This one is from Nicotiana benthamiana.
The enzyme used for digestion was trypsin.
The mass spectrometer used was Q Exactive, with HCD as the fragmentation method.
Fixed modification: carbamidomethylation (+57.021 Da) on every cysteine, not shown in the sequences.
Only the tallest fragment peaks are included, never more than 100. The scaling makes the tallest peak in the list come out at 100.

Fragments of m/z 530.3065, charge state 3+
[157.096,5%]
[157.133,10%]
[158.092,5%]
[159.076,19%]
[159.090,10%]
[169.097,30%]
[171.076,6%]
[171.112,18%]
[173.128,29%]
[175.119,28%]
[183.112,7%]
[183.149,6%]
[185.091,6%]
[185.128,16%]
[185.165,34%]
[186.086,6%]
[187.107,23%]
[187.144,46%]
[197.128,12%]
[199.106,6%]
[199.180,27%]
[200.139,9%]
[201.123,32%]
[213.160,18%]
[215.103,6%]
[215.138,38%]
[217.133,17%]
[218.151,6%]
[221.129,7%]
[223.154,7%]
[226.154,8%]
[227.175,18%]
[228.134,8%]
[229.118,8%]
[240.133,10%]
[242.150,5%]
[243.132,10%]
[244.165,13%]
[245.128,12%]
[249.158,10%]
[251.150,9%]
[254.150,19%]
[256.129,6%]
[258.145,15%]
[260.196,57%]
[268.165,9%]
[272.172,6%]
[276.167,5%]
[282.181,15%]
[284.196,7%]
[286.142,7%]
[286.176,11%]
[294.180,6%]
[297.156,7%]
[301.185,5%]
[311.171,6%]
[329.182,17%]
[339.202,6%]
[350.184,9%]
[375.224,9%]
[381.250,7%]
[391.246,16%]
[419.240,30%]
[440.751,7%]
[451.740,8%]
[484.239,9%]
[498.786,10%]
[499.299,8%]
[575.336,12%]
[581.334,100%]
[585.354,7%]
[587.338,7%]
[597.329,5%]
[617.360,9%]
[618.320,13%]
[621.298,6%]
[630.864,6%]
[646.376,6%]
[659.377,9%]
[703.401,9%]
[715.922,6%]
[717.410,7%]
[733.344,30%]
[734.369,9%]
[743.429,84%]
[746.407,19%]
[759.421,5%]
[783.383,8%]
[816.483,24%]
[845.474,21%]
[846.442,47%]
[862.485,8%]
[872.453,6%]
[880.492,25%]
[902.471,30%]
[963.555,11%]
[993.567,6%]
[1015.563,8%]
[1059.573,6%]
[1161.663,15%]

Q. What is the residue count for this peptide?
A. 16 amino acid residues.

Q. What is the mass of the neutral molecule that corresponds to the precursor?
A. Multiplying (m/z − 1.00728) by 3 gives a neutral mass of 1587.898 Da.

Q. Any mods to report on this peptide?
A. No.

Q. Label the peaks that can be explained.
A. y2+ +LK (260.196), y3+ +D (375.224), y5+ +TV (575.336), y6+ +A (646.376), y7+ +P (743.429), y8+ +H (880.492), y8++ (440.751), y9+ +L (993.567), y11+ +PA (1161.663), y11++ (581.334), y12++ +V (630.864), y13++ +G (659.377), y14++ +I (715.922), b2+ +AS (159.076), b4+ +IG (329.182), y8-H2O+ (862.485), b3-H2O+ (254.150), b4-H2O+ (311.171), b11-H2O++ (498.786), a3+ (244.165), a4+ (301.185), int SIG-H2O (240.133), int SIG (258.145), int VPA (268.165), int PAL (282.181), int VPAL (381.250), int PALH (419.240), int PATVD (484.239)

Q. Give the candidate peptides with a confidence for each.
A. {"ASIGVPALHPATVDLK": "99%"}

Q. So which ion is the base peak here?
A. You are looking at y11++ at m/z 581.334, which corresponds to the last 11 residues (PALHPATVDLK), charge 2+.

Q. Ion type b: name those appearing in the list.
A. b2 and b4.

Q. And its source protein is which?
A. Pyrophosphate--fructose 6-phosphate 1-phosphotransferase subunit alpha (LOC104227347, A0A1U7WD12, Nicotiana sylvestris), residues 500 to 515; the same sequence is also encoded elsewhere (other genes: 1).

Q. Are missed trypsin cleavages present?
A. It has none.